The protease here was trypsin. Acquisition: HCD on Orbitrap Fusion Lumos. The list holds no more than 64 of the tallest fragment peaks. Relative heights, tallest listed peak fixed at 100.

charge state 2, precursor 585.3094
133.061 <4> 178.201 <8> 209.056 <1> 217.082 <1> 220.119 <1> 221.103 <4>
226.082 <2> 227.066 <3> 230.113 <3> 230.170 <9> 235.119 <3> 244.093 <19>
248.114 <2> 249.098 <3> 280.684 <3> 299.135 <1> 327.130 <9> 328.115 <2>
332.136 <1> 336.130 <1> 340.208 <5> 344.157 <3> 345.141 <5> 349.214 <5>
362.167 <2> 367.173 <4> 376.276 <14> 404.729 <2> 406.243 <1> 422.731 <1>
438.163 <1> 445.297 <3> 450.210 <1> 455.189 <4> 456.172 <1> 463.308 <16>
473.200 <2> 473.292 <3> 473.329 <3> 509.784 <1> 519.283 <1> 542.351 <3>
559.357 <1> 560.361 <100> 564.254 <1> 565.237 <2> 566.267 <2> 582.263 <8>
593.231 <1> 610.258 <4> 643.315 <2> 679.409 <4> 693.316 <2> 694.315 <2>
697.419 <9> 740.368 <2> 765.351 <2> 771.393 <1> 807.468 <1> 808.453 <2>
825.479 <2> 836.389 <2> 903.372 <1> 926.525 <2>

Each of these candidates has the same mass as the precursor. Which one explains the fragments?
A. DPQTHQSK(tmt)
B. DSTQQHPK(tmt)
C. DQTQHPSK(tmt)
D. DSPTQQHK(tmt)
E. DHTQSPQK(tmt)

DQTQHPSK(tmt) (C).

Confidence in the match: 0.99
Assignments:
ion	m/z
y1	376.276
y2	463.308
y3	560.361
y4	697.419
y4++	349.214
y5	825.479
y6	926.525
b2	244.093
b3	345.141
b4	473.200
b5	610.258
y2-H2O	445.297
y3-H2O	542.351
y4-H2O	679.409
y4-H2O++	340.208
y5-H2O	807.468
y5-NH3	808.453
y5-NH3++	404.729
y7-NH3++	519.283
b2-H2O	226.082
b2-NH3	227.066
b3-H2O	327.130
b3-NH3	328.115
b4-H2O	455.189
b4-NH3	456.172
b5-NH3	593.231
a5	582.263
internal-QT	230.113
internal-HP	235.119
internal-TQH	367.173
internal-QHPS	450.210
intact tag	230.170